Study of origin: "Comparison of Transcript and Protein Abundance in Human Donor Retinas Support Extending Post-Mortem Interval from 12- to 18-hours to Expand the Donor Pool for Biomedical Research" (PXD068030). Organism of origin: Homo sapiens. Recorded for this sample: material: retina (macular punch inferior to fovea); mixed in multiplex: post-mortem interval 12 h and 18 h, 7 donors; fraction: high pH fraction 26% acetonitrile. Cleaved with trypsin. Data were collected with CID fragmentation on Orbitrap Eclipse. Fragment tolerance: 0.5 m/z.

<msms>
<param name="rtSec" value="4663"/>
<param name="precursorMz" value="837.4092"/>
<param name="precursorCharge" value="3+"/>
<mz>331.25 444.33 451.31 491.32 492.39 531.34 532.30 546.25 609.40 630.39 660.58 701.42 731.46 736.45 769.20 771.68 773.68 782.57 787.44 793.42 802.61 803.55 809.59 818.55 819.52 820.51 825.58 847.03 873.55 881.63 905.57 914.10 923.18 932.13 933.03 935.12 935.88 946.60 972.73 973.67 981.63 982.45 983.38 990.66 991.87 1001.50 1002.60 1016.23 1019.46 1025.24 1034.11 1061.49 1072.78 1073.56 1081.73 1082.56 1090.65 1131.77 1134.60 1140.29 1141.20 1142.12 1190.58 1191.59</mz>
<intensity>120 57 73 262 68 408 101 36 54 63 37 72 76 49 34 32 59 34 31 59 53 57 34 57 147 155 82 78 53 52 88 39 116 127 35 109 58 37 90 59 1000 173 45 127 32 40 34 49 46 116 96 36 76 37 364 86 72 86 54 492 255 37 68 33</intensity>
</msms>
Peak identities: 331.25 -> y3; 444.33 -> y4; 531.34 -> y5; 630.39 -> y6; 731.46 -> y7; 818.55 -> y8; 905.57 -> y9; 1134.60 -> y11; 491.32 -> b1; 701.42 -> b3; 946.60 -> b5; 1061.49 -> b6; 1190.58 -> b7; 803.55 -> b11++; 847.03 -> b12++; 990.66 -> b15++; 1034.11 -> b16++; 1090.65 -> b17++; 1140.29 -> b18++; 932.13 -> b14-H2O++; 981.63 -> b15-H2O++; 1025.24 -> b16-H2O++; 1081.73 -> b17-H2O++; 492.39 -> b1 isotope; 532.30 -> y5 isotope; 1191.59 -> b7 isotope
Possible identities:
#1 (tmtpro)-WPLMNDEGEDNSSTVSIVGR | high, 99%
Mods: a TMTpro tag on the N-terminus; Chemical formula: C100[13C]7H169N27[15N]2O38S; Error: -0.9 ppm; Bond coverage: 14 of 19; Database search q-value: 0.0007; Source protein: DmX-like protein 2 (DMXL2, Q8TDJ6); Observed mass: 2509.206 Da